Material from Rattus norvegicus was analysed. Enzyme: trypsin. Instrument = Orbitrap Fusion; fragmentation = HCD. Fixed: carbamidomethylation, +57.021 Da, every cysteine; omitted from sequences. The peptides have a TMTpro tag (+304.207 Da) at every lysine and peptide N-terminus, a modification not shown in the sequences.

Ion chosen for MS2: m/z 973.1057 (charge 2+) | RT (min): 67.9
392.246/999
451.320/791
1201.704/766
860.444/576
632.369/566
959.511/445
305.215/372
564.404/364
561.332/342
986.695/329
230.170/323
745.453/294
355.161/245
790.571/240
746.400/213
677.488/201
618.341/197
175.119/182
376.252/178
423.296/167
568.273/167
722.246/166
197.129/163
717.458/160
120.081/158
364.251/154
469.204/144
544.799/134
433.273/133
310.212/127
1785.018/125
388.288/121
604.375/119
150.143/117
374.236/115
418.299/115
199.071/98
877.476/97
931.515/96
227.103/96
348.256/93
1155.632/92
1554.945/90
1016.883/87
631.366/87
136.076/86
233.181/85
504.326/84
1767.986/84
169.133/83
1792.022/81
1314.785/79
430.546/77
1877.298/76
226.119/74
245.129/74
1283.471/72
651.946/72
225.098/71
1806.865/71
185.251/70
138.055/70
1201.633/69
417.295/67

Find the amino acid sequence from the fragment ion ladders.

Precursor m/z 973.1057 at 2+ works out to 1944.197 Da neutral mass.

Reading the y ions from the C-terminus, with water plus a proton (19.018) as the start:
y1 451.320: +432.302 = K(+304.21)
y2 564.404: +113.084 = L/I
y3 677.488: +113.084 = L/I
y4 790.571: +113.083 = L/I
y6 986.695: +196.124 = a gap that may be P + V (this step gives no order)
The last y ion falls 958.51 short of MH+, which corresponds to a stretch of undetermined residues

b ladder, read from the N-terminal end, beginning with a proton (1.007):
b1 392.246: +391.239 = S with the terminal +304.21
b3 618.341: +226.095 = a gap that may be E + P (this step gives no order)
b4 746.400: +128.059 = Q
b5 860.444: +114.044 = N
b6 959.511: +99.067 = V
b8 1155.632: +196.121 = a gap that may be P + V (this step gives no order)

The steps fix S[226.095]QNV[196.121]LLLK, where a mass stands for residues that they leave open. L is written for L/I.

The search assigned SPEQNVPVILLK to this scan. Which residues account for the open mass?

- PE: calculated 226.095, observed 226.095
- PV: calculated 196.121, observed 196.121
Peptide mass: 1944.190 Da (calculated).

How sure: 0.99
Fragment matches:
* 451.320 = y1
* 564.404 = y2
* 677.488 = y3
* 790.571 = y4
* 986.695 = y6
* 392.246 = b1
* 618.341 = b3
* 746.400 = b4
* 860.444 = b5
* 959.511 = b6
* 1155.632 = b8
* 364.251 = a1
* 931.515 = a6
* 310.212 = internal-PVI
* 355.161 = internal-PEQ
* 423.296 = internal-PVIL
* 469.204 = internal-PEQN
* 568.273 = internal-PEQNV
* 305.215 = tag ion